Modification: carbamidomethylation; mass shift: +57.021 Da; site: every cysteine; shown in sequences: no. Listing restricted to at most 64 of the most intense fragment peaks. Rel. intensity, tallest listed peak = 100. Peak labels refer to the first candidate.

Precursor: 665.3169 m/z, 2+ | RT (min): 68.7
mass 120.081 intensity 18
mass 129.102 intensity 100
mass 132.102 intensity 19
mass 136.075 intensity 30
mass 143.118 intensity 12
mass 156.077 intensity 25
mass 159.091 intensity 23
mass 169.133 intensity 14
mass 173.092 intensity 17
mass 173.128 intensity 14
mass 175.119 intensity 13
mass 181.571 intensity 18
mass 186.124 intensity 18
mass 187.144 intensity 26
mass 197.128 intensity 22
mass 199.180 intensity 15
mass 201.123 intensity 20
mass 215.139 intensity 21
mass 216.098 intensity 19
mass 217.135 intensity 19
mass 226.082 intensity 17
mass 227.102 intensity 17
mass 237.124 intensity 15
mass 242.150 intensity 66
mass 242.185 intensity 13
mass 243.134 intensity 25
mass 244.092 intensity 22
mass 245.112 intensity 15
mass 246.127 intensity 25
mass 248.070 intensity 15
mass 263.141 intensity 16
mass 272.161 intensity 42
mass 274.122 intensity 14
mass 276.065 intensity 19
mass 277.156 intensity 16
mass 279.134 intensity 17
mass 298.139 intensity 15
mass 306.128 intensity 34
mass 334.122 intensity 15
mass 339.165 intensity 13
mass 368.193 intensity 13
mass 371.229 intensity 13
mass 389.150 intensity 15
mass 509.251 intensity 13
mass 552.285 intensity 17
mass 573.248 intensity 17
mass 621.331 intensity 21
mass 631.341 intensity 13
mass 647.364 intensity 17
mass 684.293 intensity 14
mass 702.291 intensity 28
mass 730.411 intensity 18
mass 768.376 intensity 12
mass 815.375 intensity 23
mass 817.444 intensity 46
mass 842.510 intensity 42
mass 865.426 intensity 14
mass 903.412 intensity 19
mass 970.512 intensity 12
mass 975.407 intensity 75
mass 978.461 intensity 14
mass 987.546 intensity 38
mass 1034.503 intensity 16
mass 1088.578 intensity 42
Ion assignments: y1 (156.077); y5 (573.248); y6 (702.291); y7 (815.375); y8 (975.407); b3 (242.150)
Top candidate: GALICIECSGIH
Probability correct: 99%
Other contenders: n/a
PTMs: only the fixed ones
Molecular formula: C55H92N16O18S2
Monoisotopic mass: 1328.6217 Da
Matched intensity: 16%
Bonds covered: 6 of 11
Protein: Arf-GAP with GTPase, ANK repeat and PH domain-containing protein 2 (AGAP2, Q99490)
Observed mass: 1328.619 Da
Peptide ends: one end was not made by the enzyme

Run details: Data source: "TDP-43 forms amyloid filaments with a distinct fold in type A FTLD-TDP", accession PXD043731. This one is from Homo sapiens. The proteins had been digested by chymotrypsin. Instrument: Orbitrap Eclipse (fragmentation by HCD).